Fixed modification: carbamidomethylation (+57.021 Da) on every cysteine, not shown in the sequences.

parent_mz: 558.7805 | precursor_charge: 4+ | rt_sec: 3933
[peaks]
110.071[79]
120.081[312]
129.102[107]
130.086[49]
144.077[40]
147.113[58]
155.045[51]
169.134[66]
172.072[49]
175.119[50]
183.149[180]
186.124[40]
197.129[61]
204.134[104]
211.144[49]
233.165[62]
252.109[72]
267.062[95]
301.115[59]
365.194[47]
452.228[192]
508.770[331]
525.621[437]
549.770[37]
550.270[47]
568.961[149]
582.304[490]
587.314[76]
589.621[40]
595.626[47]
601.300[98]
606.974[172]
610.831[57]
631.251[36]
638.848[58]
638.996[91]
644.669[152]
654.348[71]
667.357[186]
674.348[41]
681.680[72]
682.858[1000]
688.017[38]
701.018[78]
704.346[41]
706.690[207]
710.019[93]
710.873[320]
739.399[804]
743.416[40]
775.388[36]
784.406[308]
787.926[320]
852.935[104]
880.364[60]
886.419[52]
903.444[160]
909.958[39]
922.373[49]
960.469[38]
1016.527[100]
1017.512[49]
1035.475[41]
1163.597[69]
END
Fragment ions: H immonium (110.071), F immonium (120.081), y1-H2O (129.102), y1-NH3 (130.086), a2 (144.077), y1 (147.113), b2-NH3 (155.045), b2 (172.072), y2-H2O (186.124), y2 (204.134), int NH (252.109), b3 (301.115), int INH (365.194), y8²⁺ (452.228), y9²⁺ (508.770), y15³⁺ (568.961), y10²⁺ (582.304), y6 (587.314), y16³⁺ (606.974), y11²⁺ (638.848), y17³⁺ (644.669), y12²⁺ (667.357), y19³⁺ (706.690), y13²⁺ (710.873), y7 (743.416), y14²⁺ (784.406), y15²⁺ (852.935), y8-NH3 (886.419), y8 (903.444), y16²⁺ (909.958), y9 (1016.527), y10 (1163.597)
Proposed sequence: NGEINHFSGLFLCRPTGQGK
Conf.: confident
Other contenders: none in contention
Mods: only the fixed ones
Chemical formula: C97H150N30O29S
Theoretical neutral mass: 2231.0906 Da
Explained intensity: 50%
Cleavages seen: 16 of 19
Measured neutral mass: 2231.093 Da

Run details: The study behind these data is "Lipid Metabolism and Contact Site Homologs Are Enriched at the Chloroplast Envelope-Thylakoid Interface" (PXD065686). The analysed material came from Lathyrus oleraceus. Experimental condition: material: chloroplast membrane fraction; extract: sucrose gradient membrane fraction, in-gel tryptic digest. Proteins were cut into peptides with trypsin. Spectra were acquired on Orbitrap Eclipse.